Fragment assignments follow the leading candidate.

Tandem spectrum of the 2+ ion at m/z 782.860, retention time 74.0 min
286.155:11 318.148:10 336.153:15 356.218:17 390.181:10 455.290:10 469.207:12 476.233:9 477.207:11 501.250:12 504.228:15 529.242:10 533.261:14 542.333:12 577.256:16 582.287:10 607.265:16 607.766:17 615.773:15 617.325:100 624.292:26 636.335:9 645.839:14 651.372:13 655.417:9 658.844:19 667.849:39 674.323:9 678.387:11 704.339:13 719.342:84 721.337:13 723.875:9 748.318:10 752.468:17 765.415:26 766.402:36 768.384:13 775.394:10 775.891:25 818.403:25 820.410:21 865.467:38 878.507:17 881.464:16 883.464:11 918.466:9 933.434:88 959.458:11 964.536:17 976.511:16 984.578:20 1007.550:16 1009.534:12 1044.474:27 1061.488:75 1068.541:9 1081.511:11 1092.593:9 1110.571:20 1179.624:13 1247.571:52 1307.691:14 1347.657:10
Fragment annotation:
533.26  y_5
719.34  y_6 +W
818.40  y_7 +V
933.43  y_8 +D
1061.49  y_9 +Q
1247.57  y_10 +W
624.29  y_10(2+)
318.15  b_3 +SMV
504.23  b_4 +W
1044.47  y_9-NH3
615.77  y_10-NH3(2+)
476.23  a_4
529.24  internal VWQD
Proposed peptide: SMVWQDVWDDGVK, very high, 99%
Calculated monoisotopic mass: 1563.7028 Da; Intensity explained: 34%; Bond coverage: 6 of 12; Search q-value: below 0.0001; Order not shown by the fragments: S1-V3, D9-K13

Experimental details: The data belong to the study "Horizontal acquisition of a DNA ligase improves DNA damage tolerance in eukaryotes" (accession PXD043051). The sample was taken from Adineta vaga. Conditions of this sample: material: whole animal soluble protein extract. Proteolytic enzyme: trypsin. Acquired on timsTOF Pro.